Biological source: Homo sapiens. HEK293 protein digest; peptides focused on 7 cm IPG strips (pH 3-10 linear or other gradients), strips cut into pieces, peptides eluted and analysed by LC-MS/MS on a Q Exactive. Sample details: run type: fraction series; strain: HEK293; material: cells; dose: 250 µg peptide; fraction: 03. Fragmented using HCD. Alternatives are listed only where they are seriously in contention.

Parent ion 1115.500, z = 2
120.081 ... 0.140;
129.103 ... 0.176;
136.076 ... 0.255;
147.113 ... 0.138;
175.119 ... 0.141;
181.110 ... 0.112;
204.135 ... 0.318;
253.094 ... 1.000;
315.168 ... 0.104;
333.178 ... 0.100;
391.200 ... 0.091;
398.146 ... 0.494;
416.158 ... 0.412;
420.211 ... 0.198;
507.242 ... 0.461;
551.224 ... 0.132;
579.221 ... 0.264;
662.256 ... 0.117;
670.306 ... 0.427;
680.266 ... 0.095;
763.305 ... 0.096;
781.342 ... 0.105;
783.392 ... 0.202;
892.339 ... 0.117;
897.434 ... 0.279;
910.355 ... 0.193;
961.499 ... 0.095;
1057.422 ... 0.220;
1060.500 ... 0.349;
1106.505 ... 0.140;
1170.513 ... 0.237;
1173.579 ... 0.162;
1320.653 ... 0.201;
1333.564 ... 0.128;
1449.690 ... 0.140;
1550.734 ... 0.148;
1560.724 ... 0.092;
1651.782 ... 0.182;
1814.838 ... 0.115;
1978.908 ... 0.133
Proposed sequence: HDYYTTEFLYNLYSSEGK
How sure: confident, 99%
Other possibilities: none
Formula: C103H140N22O34
Protein's organism: Homo sapiens
Precursor neutral mass: 2228.985 Da
Residues whose order the peaks leave open: H1-D2
Peak labels: y1 +K 147.113, y2 +G 204.135, y3 +E 333.178, y4 +S 420.211, y5 +S 507.242, y6 +Y 670.306, y7 +L 783.392, y8 +N 897.434, y9 +Y 1060.500, y10 +L 1173.579, y11 +F 1320.653, y12 +E 1449.690, y13 +T 1550.734, y14 +T 1651.782, y15 +Y 1814.838, b2 +HD 253.094, b3 +Y 416.158, b4 +Y 579.221, b5 +T 680.266, b7 +TE 910.355, b8 +F 1057.422, b9 +L 1170.513, b10 +Y 1333.564, b12 +NL 1560.724, y1-H2O 129.103, y3-H2O 315.168, b3-H2O 398.146, b5-H2O 662.256, b6-H2O 763.305, b7-H2O 892.339, a4 551.224, precursor-H2O^2+ 1106.505, int(LYN) 391.200, imm. F 120.081, imm. Y 136.076